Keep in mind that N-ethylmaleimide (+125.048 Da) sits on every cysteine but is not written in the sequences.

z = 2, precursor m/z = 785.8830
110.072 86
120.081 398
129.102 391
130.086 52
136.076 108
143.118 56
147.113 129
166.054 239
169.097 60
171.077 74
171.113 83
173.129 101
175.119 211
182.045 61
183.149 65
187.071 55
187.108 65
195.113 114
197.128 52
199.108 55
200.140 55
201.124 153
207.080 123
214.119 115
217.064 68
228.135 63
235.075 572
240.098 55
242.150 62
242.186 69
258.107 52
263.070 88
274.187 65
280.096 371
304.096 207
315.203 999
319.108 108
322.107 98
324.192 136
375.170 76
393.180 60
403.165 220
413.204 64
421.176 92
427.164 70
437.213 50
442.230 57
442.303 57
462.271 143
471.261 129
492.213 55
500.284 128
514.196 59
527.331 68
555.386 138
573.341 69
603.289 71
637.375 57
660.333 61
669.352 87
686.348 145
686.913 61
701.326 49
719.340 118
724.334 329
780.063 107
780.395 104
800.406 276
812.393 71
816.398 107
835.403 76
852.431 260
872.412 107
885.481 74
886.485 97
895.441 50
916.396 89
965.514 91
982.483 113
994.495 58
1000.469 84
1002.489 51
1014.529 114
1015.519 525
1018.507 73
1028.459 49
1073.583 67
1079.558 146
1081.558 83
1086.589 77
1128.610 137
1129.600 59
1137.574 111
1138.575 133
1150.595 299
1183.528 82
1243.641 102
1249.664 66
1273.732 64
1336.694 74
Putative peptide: M[Oxidation]SSVANIKPLSFNM[Oxidation]
Estimated confidence: very strong, 99%
Modifications: oxidation on M1 and oxidation on M14
Formula: C67H111N17O22S2
Error: -1.1 ppm
Bond coverage: 11 of 13
Protein: Trehalose transporter 1 (Tret1, A1Z8N1)
Taxon: Drosophila melanogaster
Precursor neutral mass: 1569.751 Da
Order not shown by the fragments: M1-S2, P9-L10
Ions assigned: 120.081: F immonium, 166.054: y(1), 171.077: b(2)-CH4SO, 207.080: a(2), 217.064: b(2)-H2O, 235.075: b(2), 258.107: b(3)-CH4SO, 263.070: y(2)-NH3, 280.096: y(2), 304.096: b(3)-H2O, 322.107: b(3), 393.180: a(4), 403.165: b(4)-H2O, 421.176: b(4), 427.164: y(3), 492.213: b(5), 514.196: y(4), 660.333: y(12)-NH3++, 701.326: b(7)-H2O, 719.340: b(7), 724.334: y(6), 835.403: y(7)-NH3, 852.431: y(7), 965.514: y(8), 1079.558: y(9), 1086.589: y(10)-CH4SO, 1150.595: y(10), 1249.664: y(11), 1336.694: y(12)

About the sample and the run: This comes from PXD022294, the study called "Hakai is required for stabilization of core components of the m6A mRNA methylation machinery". organism=Drosophila melanogaster. The protease used was trypsin. Mass spectrometer Q Exactive Plus, fragmentation HCD.